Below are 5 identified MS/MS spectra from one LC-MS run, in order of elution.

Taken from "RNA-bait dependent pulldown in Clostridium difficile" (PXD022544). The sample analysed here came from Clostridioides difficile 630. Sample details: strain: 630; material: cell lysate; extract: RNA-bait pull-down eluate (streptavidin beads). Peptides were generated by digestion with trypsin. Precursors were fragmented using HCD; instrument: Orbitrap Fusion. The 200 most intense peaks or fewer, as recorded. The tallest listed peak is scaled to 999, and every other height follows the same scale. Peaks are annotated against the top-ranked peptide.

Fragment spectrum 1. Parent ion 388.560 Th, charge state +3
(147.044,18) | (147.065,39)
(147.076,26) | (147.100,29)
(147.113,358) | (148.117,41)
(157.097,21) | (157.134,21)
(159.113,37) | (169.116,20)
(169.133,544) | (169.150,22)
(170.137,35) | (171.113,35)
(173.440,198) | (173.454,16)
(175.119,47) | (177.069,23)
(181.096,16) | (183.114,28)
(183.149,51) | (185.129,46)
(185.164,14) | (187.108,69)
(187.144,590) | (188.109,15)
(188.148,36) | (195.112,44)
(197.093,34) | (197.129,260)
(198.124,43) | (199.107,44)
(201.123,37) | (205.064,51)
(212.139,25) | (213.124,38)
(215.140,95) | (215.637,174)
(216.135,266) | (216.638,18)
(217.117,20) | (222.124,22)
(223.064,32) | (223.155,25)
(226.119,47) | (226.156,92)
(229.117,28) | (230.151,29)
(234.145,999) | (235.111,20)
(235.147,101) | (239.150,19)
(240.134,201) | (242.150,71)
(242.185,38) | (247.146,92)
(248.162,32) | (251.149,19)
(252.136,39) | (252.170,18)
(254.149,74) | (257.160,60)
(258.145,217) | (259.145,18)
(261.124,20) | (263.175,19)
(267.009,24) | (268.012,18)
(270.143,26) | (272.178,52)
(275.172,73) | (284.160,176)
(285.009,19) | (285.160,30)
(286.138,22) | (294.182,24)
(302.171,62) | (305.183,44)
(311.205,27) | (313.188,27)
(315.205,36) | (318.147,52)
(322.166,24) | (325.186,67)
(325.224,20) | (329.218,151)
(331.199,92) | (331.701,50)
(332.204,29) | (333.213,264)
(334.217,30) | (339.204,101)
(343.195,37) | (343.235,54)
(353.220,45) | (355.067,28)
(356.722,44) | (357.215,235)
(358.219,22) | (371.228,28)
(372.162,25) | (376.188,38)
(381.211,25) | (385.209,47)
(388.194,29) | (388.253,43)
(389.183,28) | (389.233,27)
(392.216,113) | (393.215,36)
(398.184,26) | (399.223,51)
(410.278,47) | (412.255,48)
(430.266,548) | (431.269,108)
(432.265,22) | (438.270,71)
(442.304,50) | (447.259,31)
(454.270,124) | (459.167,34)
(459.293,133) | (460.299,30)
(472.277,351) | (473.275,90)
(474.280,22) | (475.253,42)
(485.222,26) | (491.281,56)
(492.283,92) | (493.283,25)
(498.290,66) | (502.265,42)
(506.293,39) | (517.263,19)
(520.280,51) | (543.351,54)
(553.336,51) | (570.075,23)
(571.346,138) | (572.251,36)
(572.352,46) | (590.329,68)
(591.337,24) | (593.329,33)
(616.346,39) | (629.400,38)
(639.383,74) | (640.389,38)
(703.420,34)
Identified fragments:
147.113 → y1+ +K
234.145 → y2+ +S
333.213 → y3+ +V
430.266 → y4+ +P
215.637 → y4++
593.329 → y5+ +Y
215.140 → b2+ +TI
343.235 → b3+ +K
472.277 → b4+ +E
571.346 → b5+ +V
216.135 → y2-H2O+
217.117 → y2-NH3+
315.205 → y3-H2O+
412.255 → y4-H2O+
197.129 → b2-H2O+
325.224 → b3-H2O+
454.270 → b4-H2O+
553.336 → b5-H2O+
187.144 → a2+
543.351 → a5+
159.113 → int(VS-CO)
187.108 → int(VS)
201.123 → int(EV-CO)
229.117 → int(EV)
230.151 → int(KE-CO)
240.134 → int(KE-H2O)
242.185 → int(IK)
258.145 → int(KE)
261.124 → int(YP)
284.160 → int(PVS)
339.204 → int(KEV-H2O)
353.220 → int(IKE-H2O)
357.215 → int(KEV)
371.228 → int(IKE)
520.280 → int(KEVY)
148.117 → y1+ M+1
188.109 → int(VS) M+1
188.148 → a2+ M+1
235.147 → y2+ M+1
259.145 → int(KE) M+1
285.160 → int(PVS) M+1
334.217 → y3+ M+1
358.219 → int(KEV) M+1
431.269 → y4+ M+1
572.352 → b5+ M+1
Peptide call: TIKEVYPVSK
Certainty: 0.99

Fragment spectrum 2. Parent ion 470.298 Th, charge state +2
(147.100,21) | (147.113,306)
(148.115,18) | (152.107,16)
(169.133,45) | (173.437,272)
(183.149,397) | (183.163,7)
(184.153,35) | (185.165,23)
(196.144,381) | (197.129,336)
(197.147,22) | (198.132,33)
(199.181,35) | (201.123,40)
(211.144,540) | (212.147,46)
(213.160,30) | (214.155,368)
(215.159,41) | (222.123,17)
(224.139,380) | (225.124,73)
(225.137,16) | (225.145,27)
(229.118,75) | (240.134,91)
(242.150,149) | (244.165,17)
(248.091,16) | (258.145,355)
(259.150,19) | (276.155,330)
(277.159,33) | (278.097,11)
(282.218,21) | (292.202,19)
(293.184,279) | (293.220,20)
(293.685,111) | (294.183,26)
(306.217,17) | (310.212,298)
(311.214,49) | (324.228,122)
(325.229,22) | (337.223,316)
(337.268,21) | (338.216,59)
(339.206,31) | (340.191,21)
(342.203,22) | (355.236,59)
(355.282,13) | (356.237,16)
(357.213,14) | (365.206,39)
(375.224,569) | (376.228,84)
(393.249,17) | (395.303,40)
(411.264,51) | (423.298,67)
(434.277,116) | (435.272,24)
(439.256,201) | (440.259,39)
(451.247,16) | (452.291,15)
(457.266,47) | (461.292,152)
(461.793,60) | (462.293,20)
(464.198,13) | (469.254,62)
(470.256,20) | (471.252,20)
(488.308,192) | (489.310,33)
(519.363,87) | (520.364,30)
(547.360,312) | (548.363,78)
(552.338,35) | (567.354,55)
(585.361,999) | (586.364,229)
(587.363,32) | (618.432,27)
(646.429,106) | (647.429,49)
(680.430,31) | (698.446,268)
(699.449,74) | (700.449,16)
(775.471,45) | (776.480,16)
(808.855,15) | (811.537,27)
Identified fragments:
147.113 → y1+ +K
276.155 → y2+ +E
375.224 → y3+ +V
488.308 → y4+ +I
585.361 → y5+ +P
293.184 → y5++
698.446 → y6+ +L
811.537 → y7+ +L
242.150 → b2+ +QL
355.236 → b3+ +L
452.291 → b4+ +P
258.145 → y2-H2O+
357.213 → y3-H2O+
567.354 → y5-H2O+
680.430 → y6-H2O+
224.139 → b2-H2O+
225.124 → b2-NH3+
337.223 → b3-H2O+
434.277 → b4-H2O+
547.360 → b5-H2O+
646.429 → b6-H2O+
775.471 → b7-H2O+
214.155 → a2+
461.292 → parent-H2O++
183.149 → int(LP-CO)
185.165 → int(IV-CO)
201.123 → int(VE-CO)
211.144 → int(LP)
213.160 → int(IV)
229.118 → int(VE)
310.212 → int(PIV)
324.228 → int(LLP)
342.203 → int(IVE)
423.298 → int(LPIV)
439.256 → int(PIVE)
148.115 → y1+ M+1
184.153 → int(LP-CO) M+1
212.147 → int(LP) M+1
215.159 → a2+ M+1
225.145 → b2-H2O+ M+1
259.150 → y2-H2O+ M+1
277.159 → y2+ M+1
293.685 → y5++ M+1
294.183 → y5++ M+2
311.214 → int(PIV) M+1
325.229 → int(LLP) M+1
356.237 → b3+ M+1
376.228 → y3+ M+1
440.259 → int(PIVE) M+1
461.793 → parent-H2O++ M+1
462.293 → parent-H2O++ M+2
489.310 → y4+ M+1
548.363 → b5-H2O+ M+1
586.364 → y5+ M+1
587.363 → y5+ M+2
647.429 → b6-H2O+ M+1
699.449 → y6+ M+1
700.449 → y6+ M+2
776.480 → b7-H2O+ M+1
Peptide call: QLLPIVEK
Certainty: 0.99

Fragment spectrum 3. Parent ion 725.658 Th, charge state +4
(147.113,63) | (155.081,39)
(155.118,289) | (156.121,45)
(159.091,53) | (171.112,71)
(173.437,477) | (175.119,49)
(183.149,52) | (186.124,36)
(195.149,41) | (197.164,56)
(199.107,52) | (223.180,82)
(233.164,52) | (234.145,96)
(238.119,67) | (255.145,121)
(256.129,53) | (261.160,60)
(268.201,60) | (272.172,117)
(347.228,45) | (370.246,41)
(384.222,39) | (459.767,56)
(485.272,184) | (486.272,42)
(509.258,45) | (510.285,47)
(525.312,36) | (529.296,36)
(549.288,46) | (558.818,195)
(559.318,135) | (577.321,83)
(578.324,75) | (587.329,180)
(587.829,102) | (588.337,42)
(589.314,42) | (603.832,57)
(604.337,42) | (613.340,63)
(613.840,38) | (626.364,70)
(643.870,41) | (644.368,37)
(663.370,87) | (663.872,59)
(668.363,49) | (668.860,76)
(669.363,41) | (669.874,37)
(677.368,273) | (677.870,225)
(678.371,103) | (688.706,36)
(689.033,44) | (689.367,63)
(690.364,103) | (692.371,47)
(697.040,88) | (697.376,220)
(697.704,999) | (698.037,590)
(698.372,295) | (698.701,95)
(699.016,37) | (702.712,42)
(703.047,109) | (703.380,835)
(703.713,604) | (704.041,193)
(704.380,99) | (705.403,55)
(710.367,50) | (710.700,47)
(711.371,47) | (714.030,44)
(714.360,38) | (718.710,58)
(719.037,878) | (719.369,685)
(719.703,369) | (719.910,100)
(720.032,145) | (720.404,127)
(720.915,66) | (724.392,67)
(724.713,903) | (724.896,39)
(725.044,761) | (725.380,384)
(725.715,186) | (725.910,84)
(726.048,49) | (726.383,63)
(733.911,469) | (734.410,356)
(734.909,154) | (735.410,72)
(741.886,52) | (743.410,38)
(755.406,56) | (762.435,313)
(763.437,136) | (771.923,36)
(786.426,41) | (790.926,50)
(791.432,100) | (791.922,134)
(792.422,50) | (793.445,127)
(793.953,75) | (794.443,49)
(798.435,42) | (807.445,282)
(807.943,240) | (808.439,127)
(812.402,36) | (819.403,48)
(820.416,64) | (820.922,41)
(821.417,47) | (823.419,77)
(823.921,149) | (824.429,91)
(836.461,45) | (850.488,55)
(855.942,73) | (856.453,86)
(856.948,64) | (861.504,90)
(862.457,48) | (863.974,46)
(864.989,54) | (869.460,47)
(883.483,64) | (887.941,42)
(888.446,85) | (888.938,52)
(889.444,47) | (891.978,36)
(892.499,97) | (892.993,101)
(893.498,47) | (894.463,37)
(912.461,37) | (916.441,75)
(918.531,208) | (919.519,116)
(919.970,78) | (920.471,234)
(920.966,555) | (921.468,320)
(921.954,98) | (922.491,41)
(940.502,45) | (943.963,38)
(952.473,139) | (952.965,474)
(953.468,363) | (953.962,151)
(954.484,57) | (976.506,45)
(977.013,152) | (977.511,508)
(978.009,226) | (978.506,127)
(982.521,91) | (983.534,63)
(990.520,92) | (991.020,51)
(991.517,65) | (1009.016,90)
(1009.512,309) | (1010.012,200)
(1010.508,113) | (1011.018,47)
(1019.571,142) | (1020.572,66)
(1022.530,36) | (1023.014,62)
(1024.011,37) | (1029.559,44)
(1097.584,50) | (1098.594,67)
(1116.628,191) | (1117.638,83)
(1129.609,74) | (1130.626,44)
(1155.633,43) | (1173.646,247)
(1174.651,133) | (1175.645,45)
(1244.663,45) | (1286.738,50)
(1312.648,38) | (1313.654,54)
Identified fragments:
147.113 → y1+ +K
234.145 → y2+ +S
347.228 → y3+ +L
577.321 → y5+ +TE
762.435 → y7+ +GK
861.504 → y8+ +V
918.531 → y9+ +G
459.767 → y9++
1019.571 → y10+ +T
510.285 → y10++
1116.628 → y11+ +P
558.818 → y11++
1173.646 → y12+ +G
587.329 → y12++
1286.738 → y13+ +L
643.870 → y13++
613.340 → y18+++
370.246 → b4+
485.272 → b5+ +D
603.832 → b12++
677.368 → b13++ +F
733.911 → b14++ +L
807.445 → b15++ +F
892.499 → b17++ +LG
1155.633 → y12-H2O+
668.363 → b13-H2O++
668.860 → b13-NH3++
798.435 → b15-H2O++
883.483 → b17-H2O++
238.119 → int(GPT-H2O)
256.129 → int(GPT)
486.272 → b5+ M+1
559.318 → y11++ M+1
587.829 → y12++ M+1
604.337 → b12++ M+1
644.368 → y13++ M+1
669.363 → b13-NH3++ M+1
677.870 → b13++ M+1
678.371 → b13++ M+2
734.410 → b14++ M+1
734.909 → b14++ M+2
735.410 → b14++ M+3
763.437 → y7+ M+1
807.943 → b15++ M+1
808.439 → b15++ M+2
892.993 → b17++ M+1
893.498 → b17++ M+2
1020.572 → y10+ M+1
1117.638 → y11+ M+1
1174.651 → y12+ M+1
1175.645 → y12+ M+2
Peptide call: AGLKDPNRPIGSFLFLGPTGVGKTELSK
Certainty: 0.99

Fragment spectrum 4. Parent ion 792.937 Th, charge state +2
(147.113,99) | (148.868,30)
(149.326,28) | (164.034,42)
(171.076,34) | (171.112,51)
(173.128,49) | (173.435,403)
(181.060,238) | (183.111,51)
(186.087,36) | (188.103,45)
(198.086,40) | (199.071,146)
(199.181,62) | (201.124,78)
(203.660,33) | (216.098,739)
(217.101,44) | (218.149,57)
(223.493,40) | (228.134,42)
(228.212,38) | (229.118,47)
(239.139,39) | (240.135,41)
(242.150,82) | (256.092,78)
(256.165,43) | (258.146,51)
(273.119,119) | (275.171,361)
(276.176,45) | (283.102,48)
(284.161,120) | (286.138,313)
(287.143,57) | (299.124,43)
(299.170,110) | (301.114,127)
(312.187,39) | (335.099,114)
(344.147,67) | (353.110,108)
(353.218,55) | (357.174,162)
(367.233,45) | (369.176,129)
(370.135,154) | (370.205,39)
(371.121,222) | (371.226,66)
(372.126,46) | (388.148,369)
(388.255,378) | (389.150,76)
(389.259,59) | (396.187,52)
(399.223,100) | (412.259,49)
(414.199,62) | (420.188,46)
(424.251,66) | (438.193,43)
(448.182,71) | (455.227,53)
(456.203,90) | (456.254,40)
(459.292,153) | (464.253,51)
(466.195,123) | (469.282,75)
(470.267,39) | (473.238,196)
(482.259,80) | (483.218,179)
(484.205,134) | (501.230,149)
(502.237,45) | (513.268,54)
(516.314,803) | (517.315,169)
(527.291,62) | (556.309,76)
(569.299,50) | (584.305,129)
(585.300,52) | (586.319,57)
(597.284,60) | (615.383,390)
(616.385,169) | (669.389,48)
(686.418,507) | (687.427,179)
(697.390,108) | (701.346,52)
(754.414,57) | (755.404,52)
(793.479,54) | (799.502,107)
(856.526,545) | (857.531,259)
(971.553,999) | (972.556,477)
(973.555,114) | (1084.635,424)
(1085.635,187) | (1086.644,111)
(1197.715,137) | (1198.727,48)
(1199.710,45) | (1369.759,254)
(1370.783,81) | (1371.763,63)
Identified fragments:
147.113 → y1+ +K
218.149 → y2+ +A
275.171 → y3+ +G
388.255 → y4+ +L
459.292 → y5+ +A
516.314 → y6+ +G
615.383 → y7+ +V
686.418 → y8+ +A
799.502 → y9+ +L
856.526 → y10+ +G
971.553 → y11+ +D
1084.635 → y12+ +I
1197.715 → y13+ +L
1369.759 → y15+ +GD
216.098 → b2+ +SQ
273.119 → b3+ +G
388.148 → b4+ +D
501.230 → b5+ +L
201.124 → y2-NH3+
258.146 → y3-NH3+
371.226 → y4-NH3+
669.389 → y8-NH3+
198.086 → b2-H2O+
199.071 → b2-NH3+
256.092 → b3-NH3+
370.135 → b4-H2O+
371.121 → b4-NH3+
483.218 → b5-H2O+
484.205 → b5-NH3+
597.284 → b6-NH3+
188.103 → a2+
473.238 → a5+
171.112 → int(GL)
186.087 → int(QG)
228.134 → int(AVG)
229.118 → int(DL)
242.150 → int(GLA)
286.138 → int(GDL)
299.170 → int(AVGA)
301.114 → int(QGD)
357.174 → int(DGLA)
399.223 → int(GDLI)
414.199 → int(QGDL)
217.101 → b2+ M+1
276.176 → y3+ M+1
287.143 → int(GDL) M+1
372.126 → b4-NH3+ M+1
389.150 → b4+ M+1
389.259 → y4+ M+1
502.237 → b5+ M+1
517.315 → y6+ M+1
616.385 → y7+ M+1
687.427 → y8+ M+1
857.531 → y10+ M+1
972.556 → y11+ M+1
973.555 → y11+ M+2
1085.635 → y12+ M+1
1086.644 → y12+ M+2
1198.727 → y13+ M+1
Peptide call: SQGDLIDGLAVGALGAK
Certainty: 0.99

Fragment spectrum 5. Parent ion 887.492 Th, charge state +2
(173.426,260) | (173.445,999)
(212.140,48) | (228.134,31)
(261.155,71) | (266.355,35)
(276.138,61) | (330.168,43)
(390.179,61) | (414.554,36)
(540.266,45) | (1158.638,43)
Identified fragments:
261.155 → y2+ +NK
1158.638 → y10+
276.138 → b2+ +M(+15.99)K
390.179 → b3+ +N
212.140 → b2-CH4SO+
Peptide call: M(+15.99)KNIINILDDLTINK
Certainty: 0.90